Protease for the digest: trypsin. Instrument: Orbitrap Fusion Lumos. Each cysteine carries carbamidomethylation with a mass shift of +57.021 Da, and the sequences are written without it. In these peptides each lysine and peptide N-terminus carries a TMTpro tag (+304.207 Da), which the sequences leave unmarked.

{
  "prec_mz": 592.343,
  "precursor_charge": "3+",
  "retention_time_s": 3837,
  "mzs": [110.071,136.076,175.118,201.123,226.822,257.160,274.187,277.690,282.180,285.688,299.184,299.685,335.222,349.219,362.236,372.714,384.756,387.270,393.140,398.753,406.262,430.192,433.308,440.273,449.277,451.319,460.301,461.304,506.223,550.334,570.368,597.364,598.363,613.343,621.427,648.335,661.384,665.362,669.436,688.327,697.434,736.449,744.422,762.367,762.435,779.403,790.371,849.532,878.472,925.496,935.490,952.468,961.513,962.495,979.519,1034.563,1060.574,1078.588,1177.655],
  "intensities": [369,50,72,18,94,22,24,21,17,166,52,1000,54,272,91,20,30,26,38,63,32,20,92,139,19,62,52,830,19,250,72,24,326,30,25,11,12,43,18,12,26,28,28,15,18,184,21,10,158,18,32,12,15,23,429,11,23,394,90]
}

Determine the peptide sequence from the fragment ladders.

The uncharged mass of the precursor at m/z 592.343 (3+) is 1774.007 Da.

y ions, from the C-terminus, starting at water plus a proton (19.018):
y1 175.118: +156.100 = R
y2 274.187: +99.069 = V
y3 387.270: +113.083 = L/I
y4 550.334: +163.064 = Y
y5 665.362: +115.028 = D
y6 779.403: +114.041 = N
y7 878.472: +99.069 = V
y8 979.519: +101.047 = T
y9 1078.588: +99.069 = V
y10 1177.655: +99.067 = V
Subtracting the last y ion from MH+: 597.36 = a gap consistent with H + R, after taking off the terminal +304.21

Series: b; read from: N-terminus; start: a proton (1.007):
b1 362.236: +361.229 = G with the terminal +304.21
b2 461.304: +99.068 = V
b3 598.363: +137.059 = H
b4 697.434: +99.071 = V

Answer: the peptide is GVHVVTVNDYLVR, with calculated mass 1774.006 Da. The ladders do not distinguish L from I.

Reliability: 99%
Peak assignments:
299.685 → b3(2+)
461.304 → b2
979.519 → y8
1078.588 → y9
110.071 → H immonium
598.363 → b3
349.219 → b4(2+)
550.334 → y4
779.403 → y6
878.472 → y7
440.273 → b6-H2O(2+)
433.308 → a2
362.236 → b1
1177.655 → y10
175.118 → y1
570.368 → a3
398.753 → b5(2+)
136.076 → Y immonium
665.362 → y5
393.140 → internal NDY
613.343 → b9(2+)
387.270 → y3
697.434 → b4
274.187 → y2
962.495 → y8-NH3
1060.574 → y9-H2O
257.160 → y2-NH3
430.192 → internal TVND
449.277 → b6(2+)
506.223 → internal NDYL
201.123 → internal VT
669.436 → a4
961.513 → y8-H2O
648.335 → y5-NH3